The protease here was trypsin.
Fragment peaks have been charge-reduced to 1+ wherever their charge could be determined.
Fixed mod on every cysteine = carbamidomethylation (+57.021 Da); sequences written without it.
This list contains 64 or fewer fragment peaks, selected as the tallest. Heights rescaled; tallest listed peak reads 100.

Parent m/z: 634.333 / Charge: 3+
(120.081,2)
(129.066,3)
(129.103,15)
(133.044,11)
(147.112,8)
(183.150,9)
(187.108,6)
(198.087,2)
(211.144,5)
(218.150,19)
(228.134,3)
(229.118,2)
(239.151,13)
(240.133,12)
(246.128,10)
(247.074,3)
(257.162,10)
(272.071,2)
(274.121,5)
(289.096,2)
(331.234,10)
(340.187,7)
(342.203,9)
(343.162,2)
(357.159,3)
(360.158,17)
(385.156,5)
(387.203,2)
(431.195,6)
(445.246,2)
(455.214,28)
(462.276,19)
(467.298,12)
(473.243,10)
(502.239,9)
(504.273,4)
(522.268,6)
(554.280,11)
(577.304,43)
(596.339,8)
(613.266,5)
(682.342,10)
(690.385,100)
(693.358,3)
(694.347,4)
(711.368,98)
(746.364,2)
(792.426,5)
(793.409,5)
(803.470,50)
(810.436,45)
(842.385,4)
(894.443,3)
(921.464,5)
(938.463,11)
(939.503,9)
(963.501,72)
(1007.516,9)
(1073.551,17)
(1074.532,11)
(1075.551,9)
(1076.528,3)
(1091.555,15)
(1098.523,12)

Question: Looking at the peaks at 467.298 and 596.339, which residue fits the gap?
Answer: The match is glutamate (E): gap 129.041, residue mass 129.043.

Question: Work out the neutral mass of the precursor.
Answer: 1899.977 Da, i.e. (m/z − 1.00728) × 3.

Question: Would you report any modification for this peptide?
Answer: The answer is no.

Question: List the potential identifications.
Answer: KQPIEDVQCIIDMIAK
Reliability: confident, 99%

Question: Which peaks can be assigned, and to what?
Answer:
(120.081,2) b2-18^2+
(129.066,3) n/a
(129.103,15) y1-18
(133.044,11) immonium C(cam)
(147.112,8) y1
(183.150,9) internal-PI-28
(187.108,6) n/a
(198.087,2) n/a
(211.144,5) internal-PI
(218.150,19) y2
(228.134,3) internal-VQ
(229.118,2) internal-ID
(239.151,13) b2-18
(240.133,12) b2-17
(246.128,10) internal-CI-28
(247.074,3) internal-DM
(257.162,10) b2
(272.071,2) n/a
(274.121,5) internal-CI
(289.096,2) internal-QC
(331.234,10) y3
(340.187,7) internal-PIE
(342.203,9) internal-IID
(343.162,2) internal-DVQ
(357.159,3) n/a
(360.158,17) internal-IDM
(385.156,5) n/a
(387.203,2) n/a
(431.195,6) internal-DMIA
(445.246,2) y4-17
(455.214,28) internal-PIED
(462.276,19) y4
(467.298,12) b4
(473.243,10) y8-18^2+
(502.239,9) n/a
(504.273,4) n/a
(522.268,6) n/a
(554.280,11) internal-PIEDV
(577.304,43) y5
(596.339,8) b5
(613.266,5) n/a
(682.342,10) internal-PIEDVQ
(690.385,100) y6
(693.358,3) b6-18
(694.347,4) b6-17
(711.368,98) b6
(746.364,2) n/a
(792.426,5) b7-18
(793.409,5) b7-17
(803.470,50) y7
(810.436,45) b7
(842.385,4) n/a
(894.443,3) n/a
(921.464,5) b8-17
(938.463,11) n/a
(939.503,9) n/a
(963.501,72) y8
(1007.516,9) n/a
(1073.551,17) y9-18
(1074.532,11) y9-17
(1075.551,9) n/a
(1076.528,3) n/a
(1091.555,15) y9
(1098.523,12) b9

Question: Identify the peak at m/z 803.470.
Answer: At m/z 803.470 the ion is y7, which denotes the last 7 residues (IIDMIAK), charge 1+.

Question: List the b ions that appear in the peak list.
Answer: b2, b4, b5, b6, b7 and b9.

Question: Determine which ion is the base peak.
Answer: Ion y6 is the peak at m/z 690.385: the last 6 residues (IDMIAK), charge 1+.

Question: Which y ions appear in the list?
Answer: y1, y2, y3, y4, y5, y6, y7, y8 and y9.